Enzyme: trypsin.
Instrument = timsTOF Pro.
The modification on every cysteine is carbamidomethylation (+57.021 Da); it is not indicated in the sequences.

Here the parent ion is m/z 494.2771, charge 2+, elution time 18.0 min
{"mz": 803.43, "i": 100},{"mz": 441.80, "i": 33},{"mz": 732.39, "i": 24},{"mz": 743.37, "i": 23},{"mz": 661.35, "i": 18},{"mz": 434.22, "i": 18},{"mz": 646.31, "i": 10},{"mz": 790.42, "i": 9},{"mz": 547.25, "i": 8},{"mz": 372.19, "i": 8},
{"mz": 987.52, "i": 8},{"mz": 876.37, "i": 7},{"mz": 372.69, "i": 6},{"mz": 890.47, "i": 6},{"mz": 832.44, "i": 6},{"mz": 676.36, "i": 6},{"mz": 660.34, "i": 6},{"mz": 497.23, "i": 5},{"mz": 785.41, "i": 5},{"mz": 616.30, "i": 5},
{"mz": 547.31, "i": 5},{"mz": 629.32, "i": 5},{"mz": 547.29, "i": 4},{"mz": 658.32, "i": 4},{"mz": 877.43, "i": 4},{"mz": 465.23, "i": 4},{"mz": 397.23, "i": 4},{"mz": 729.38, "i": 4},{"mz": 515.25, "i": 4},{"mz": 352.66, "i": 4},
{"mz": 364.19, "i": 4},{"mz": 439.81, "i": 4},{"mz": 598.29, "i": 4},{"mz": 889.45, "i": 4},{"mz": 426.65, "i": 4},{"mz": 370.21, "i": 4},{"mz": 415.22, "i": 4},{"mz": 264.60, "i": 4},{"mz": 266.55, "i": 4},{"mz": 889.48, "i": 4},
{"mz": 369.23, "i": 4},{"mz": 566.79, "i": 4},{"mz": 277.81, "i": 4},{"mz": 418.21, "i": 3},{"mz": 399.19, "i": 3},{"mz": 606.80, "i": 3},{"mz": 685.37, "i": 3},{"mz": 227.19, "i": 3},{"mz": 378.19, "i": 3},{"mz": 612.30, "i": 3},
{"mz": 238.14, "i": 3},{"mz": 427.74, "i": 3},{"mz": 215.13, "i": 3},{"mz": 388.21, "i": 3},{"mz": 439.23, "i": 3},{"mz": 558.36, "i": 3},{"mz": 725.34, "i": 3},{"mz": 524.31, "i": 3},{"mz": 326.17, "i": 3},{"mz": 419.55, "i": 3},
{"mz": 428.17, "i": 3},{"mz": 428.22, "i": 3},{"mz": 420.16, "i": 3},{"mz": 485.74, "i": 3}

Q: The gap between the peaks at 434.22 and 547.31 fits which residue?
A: gap=113.09; residue=leucine or isoleucine (L/I); residue mass=113.08

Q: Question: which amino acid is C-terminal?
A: It is lysine (K).

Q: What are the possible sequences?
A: AIAANLASEK
Confidence: high, 99%

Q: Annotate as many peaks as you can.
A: 434.22 [y4], 547.31 [y5], 661.35 [y6], 732.39 [y7], 803.43 [y8], 785.41 [y8-H2O]

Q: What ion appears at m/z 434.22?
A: m/z 434.22: y4, the last 4 residues (ASEK), charge 1+.